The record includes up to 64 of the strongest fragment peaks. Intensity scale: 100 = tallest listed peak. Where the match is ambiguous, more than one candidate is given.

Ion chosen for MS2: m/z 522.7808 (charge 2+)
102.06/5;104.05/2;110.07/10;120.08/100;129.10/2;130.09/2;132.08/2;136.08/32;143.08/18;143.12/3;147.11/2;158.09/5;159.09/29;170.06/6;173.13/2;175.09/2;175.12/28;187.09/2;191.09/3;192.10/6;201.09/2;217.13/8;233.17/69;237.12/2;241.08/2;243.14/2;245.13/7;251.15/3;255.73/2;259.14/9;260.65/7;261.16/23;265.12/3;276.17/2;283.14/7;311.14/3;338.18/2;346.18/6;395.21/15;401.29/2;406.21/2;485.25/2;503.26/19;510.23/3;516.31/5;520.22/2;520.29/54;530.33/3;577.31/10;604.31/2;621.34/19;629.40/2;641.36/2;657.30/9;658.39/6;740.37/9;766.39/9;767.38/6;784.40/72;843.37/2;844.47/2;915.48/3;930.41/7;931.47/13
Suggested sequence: LFYTPFTR
Confidence: 0.99
Other possibilities: -
PTMs: none; Monoisotopic mass: 1043.5440 Da; Error: +2.9 ppm; Matched intensity: 72%; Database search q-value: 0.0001; Observed mass: 1043.547 Da; Residues the ladder does not order: P5-F6
Peak assignments: Imm-F 120.08, Imm-Y 136.08, y1-NH3 158.09, y1 175.12, int PF-CO 217.13, a2 233.17, int YT-CO 237.12, int PF 245.13, y2-NH3 259.14, y4++ 260.65, b2 261.16, int YT 265.12, y2 276.17, int FY-CO 283.14, int FY 311.14, int TPF 346.18, b3-H2O 406.21, y4-NH3 503.26, y4 520.29, b5-H2O 604.31, y5 621.34, y6-H2O 766.39, y6-NH3 767.38, y6 784.40, y7 931.47

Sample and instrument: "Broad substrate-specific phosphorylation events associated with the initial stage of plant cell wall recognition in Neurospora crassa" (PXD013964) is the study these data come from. The specimen is from Neurospora crassa. Recorded for this sample: strain: FGSC 2489; genotype: wild type; medium: Vogel's salts, pre-grown on 2% sucrose; treatment: D-xylose; dose: 2 mM; time: 2 minute. For digestion, trypsin was used. Mass spectrometer used: Q Exactive.